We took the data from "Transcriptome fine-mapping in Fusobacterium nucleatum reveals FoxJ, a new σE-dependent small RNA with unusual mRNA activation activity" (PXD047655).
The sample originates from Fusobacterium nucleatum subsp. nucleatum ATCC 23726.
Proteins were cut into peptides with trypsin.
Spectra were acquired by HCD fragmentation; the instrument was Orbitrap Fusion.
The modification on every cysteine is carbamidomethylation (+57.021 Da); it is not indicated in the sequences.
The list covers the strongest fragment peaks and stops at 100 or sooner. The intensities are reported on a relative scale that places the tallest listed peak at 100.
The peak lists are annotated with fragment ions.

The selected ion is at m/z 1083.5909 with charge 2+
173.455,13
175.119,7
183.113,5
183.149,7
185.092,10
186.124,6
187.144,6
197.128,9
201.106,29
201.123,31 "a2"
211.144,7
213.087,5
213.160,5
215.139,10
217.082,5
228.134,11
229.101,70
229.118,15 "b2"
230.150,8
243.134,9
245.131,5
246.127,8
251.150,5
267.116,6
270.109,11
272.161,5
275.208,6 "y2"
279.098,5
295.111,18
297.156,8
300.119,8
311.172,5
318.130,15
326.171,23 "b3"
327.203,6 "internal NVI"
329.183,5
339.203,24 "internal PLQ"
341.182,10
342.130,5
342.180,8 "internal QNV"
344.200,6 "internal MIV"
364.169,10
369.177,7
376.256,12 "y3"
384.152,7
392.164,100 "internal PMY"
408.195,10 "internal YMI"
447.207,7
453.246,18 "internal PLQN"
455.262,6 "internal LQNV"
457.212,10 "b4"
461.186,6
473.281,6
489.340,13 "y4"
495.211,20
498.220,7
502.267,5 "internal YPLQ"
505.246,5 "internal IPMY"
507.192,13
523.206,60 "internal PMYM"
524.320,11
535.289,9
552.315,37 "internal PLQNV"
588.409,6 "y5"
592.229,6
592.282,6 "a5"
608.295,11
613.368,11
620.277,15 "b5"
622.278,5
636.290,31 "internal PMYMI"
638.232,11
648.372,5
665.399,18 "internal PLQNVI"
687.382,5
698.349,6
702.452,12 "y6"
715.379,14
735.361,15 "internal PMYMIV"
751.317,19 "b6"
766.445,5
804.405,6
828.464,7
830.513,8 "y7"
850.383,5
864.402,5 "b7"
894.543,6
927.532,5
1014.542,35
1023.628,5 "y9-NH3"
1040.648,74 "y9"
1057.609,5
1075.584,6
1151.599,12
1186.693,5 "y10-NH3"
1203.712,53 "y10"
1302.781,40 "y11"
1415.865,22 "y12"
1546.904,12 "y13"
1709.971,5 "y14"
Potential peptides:
1. DIPMYMIVYPLQNVITKK, probability 0.99
Modified residues: none | Monoisotopic mass: 2165.1629 Da | Error: +2.0 ppm | Bonds covered: 14 of 17 | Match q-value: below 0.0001 | Protein: ABC transporter, substrate-binding protein, family 5 (oppA3, D5RBV3) | Location: 472-489 | Species: Fusobacterium nucleatum